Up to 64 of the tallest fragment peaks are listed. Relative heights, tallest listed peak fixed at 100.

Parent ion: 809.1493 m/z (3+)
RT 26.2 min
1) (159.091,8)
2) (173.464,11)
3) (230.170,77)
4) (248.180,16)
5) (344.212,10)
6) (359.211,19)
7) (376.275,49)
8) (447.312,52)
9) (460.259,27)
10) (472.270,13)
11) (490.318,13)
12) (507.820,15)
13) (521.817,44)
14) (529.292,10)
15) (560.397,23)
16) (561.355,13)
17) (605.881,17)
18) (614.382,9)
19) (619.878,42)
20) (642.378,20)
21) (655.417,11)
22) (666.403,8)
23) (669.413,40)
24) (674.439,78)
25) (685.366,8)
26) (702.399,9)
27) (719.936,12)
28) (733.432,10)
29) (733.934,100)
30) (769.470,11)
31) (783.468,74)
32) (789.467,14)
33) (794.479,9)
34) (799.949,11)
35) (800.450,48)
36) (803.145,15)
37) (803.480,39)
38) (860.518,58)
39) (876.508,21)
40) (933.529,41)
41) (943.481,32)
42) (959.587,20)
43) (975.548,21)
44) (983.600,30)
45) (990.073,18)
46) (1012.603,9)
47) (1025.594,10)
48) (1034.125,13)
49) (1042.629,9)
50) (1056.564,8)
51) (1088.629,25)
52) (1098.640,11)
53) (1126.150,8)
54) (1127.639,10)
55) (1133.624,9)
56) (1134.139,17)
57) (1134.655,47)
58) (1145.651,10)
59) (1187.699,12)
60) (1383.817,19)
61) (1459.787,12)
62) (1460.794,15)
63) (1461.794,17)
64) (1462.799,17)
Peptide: [TMT6plex]-ETPQK[TMT6plex]PVVEVWNIAK[TMT6plex]
Posterior probability: 0.99
Mods: a TMT 6/10/11-plex tag on the N-terminus, a TMT 6/10/11-plex tag on K5 and a TMT 6/10/11-plex tag on K15
Calculated monoisotopic mass: 2424.4349 Da
Mass error: -3.6 ppm
Source protein: Protein MLP1 homolog (MLP1, G0SA56)
Residues: 1799-1813
Organism: Chaetomium thermophilum
Residues the ladder does not order: P3-Q4, P6-V7
Ions assigned: 159.09 is immonium W; 230.17 is intact tag; 359.21 is b1; 376.28 is y1; 447.31 is y2; 460.26 is b2; 521.82 is b5^2+; 560.40 is y3; 619.88 is b7^2+; 669.41 is b8^2+; 674.44 is y4; 685.37 is b4; 733.93 is b9^2+; 783.47 is b10^2+; 803.15 is parent-H2O^3+; 803.48 is parent-NH3^3+; 860.52 is y5; 876.51 is b11^2+; 933.53 is b12^2+; 959.59 is y6; 983.60 is y13^2+; 990.07 is b13^2+; 1025.59 is b14^2+; 1034.13 is y14^2+; 1042.63 is b5; 1088.63 is y7; 1187.70 is y8; 1383.82 is y10

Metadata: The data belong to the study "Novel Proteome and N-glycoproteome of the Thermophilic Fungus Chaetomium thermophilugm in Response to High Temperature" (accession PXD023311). Sample from Thermochaetoides thermophila. Experimental condition: strain: CGMCC 3.17990; material: mycelium; medium: CCM medium; time: 3 days growth; temperature: 30, 50 and 55 °C mixed in one TMT set; fraction: 13. Proteins were digested with trypsin. The fragmentation method was HCD, and the measurements were made on Q Exactive Plus.